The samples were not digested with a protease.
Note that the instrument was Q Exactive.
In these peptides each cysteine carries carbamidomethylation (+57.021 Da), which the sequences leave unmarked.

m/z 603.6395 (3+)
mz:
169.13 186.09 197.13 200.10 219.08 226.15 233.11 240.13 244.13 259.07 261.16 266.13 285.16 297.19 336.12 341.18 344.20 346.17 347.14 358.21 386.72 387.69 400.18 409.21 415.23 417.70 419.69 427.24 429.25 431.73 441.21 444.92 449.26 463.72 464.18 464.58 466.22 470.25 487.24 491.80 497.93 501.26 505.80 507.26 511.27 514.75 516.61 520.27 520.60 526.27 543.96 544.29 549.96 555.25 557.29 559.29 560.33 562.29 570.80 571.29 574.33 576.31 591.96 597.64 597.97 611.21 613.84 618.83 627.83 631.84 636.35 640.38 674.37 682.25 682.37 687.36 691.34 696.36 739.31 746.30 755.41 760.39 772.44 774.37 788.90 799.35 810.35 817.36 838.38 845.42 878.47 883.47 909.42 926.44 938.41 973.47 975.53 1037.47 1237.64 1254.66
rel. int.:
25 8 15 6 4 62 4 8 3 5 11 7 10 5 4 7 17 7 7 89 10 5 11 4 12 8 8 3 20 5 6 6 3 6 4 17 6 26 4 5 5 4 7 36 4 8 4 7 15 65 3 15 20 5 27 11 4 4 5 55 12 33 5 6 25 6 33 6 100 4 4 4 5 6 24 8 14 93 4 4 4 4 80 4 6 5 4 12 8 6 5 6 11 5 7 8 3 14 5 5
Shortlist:
* VKDGYQM[+15.9949]AQPVFAPKN, probability 99%
Formula: C81H125N21O24S
Precursor error: +2.2 ppm
Matched intensity: 31%
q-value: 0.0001
Protein's organism: Mus musculus
Fragment assignments: [(261.16, "y2"), (358.21, "y3"), (429.25, "y4"), (576.31, "y5"), (772.44, "y7"), (386.72, "y7(2+)"), (691.34, "b6"), (346.17, "b6(2+)"), (838.38, "b7"), (419.69, "b7(2+)"), (909.42, "b8"), (1037.47, "b9"), (244.13, "y2-NH3"), (341.18, "y3-NH3"), (755.41, "y7-NH3"), (883.47, "y8-NH3"), (774.37, "b7-CH4SO"), (845.42, "b8-CH4SO"), (973.47, "b9-CH4SO"), (597.64, "precursor-H2O(3+)"), (597.97, "precursor-NH3(3+)"), (297.19, "internal-APK"), (336.12, "internal-DGY"), (344.20, "internal-PVF"), (347.14, "internal-QM[+15.9949]A"), (415.23, "internal-PVFA"), (464.18, "internal-DGYQ"), (640.38, "internal-PVFAPK")]